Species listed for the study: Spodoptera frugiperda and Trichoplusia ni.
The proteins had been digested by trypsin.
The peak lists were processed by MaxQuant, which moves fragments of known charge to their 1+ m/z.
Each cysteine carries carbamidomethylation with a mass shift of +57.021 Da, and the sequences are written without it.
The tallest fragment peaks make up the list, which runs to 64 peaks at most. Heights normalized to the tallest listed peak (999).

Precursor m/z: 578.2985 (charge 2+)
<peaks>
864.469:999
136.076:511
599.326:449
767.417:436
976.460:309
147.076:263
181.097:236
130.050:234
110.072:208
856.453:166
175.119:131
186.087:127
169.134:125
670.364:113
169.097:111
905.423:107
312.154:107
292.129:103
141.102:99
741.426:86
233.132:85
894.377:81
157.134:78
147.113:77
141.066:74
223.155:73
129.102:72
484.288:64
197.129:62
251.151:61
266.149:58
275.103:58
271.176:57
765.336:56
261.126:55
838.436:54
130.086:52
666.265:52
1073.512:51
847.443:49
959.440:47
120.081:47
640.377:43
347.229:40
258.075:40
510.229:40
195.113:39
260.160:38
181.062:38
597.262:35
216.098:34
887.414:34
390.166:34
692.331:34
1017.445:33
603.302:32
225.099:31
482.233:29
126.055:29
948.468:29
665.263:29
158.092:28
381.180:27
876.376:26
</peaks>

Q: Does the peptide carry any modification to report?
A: No.

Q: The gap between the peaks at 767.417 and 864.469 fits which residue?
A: A gap of 97.052 fits proline (P), residue mass 97.053.

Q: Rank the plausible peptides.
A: YQPPAPANAAR (prob. 99%)

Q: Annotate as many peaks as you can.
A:
864.469: y9
136.076: imm(Y)
599.326: y6
767.417: y8
175.119: y1
186.087: internal-AN
670.364: y7
169.097: internal-PA
292.129: b2
141.102: internal-PA-CO
266.149: internal-PPA
275.103: b2-NH3
847.443: y9-NH3
195.113: internal-PP
158.092: y1-NH3

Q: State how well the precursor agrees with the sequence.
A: -0.7 ppm, based on a calculated m/z of 578.2989.